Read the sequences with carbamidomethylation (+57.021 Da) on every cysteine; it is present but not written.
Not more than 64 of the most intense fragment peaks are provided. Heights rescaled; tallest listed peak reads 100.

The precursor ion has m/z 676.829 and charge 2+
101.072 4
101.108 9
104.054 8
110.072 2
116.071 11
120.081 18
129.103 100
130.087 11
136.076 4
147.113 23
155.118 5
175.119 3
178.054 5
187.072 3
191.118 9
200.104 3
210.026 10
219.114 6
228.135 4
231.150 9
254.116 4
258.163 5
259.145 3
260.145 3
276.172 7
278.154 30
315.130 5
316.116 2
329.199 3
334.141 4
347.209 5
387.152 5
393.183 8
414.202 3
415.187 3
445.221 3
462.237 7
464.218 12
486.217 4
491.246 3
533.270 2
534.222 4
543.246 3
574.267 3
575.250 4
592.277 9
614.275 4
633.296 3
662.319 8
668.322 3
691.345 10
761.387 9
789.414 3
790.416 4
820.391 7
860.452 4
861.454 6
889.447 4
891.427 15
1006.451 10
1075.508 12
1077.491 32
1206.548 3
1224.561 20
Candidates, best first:
- KFADAEVQADMK	99%
Modifications: none | Monoisotopic mass: 1351.6442 Da | Backbone bonds with an ion: 11 of 11 | From protein: Uncharacterized protein (FUG_LOCUS258077, A0A2H3HNI4) | Organism: Gibberella zeae | Order not fixed by the main ion series: none
Annotated peaks: 129.10 [y(1)-H2O] | 1077.49 [y(10)] | 278.15 [y(2)] | 147.11 [y(1)] | 1224.56 [y(11)] | 120.08 [immonium F] | 891.43 [y(8)] | 464.22 [y(4)] | 1075.51 [b(10)] | 130.09 [y(1)-NH3] | 1006.45 [y(9)] | 691.35 [y(6)] | 101.11 [a(1)] | 592.28 [y(5)] | 761.39 [b(7)] | 191.12 [int. FA-CO] | 393.18 [y(3)] | 104.05 [immonium M] | 662.32 [b(6)] | 820.39 [y(7)] | 276.17 [b(2)] | 462.24 [b(4)] | 219.11 [int. FA] | 861.45 [a(8)] | 315.13 [int. QAD] | 387.15 [int. ADAE] | 347.21 [b(3)] | 258.16 [b(2)-H2O] | 228.14 [int. VQ] | 575.25 [y(5)-NH3] | 101.07 [immonium Q] | 889.45 [b(8)] | 334.14 [int. FAD] | 200.10 [int. QA] | 259.15 [b(2)-NH3] | 329.20 [b(3)-H2O] | 414.20 [int. VQAD] | 260.15 [y(2)-H2O] | 445.22 [b(8)²⁺] | 574.27 [y(5)-H2O] | 1206.55 [b(11)] | 187.07 [int. AD] | 668.32 [parent-NH3²⁺] | 316.12 [int. DAE] | 533.27 [b(5)]

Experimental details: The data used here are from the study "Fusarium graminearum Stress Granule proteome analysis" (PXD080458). In terms of species, the sample is from Fusarium graminearum. Recorded for this sample: extract: stress granule-enriched fraction. The sample was digested using trypsin. The data come from Q Exactive.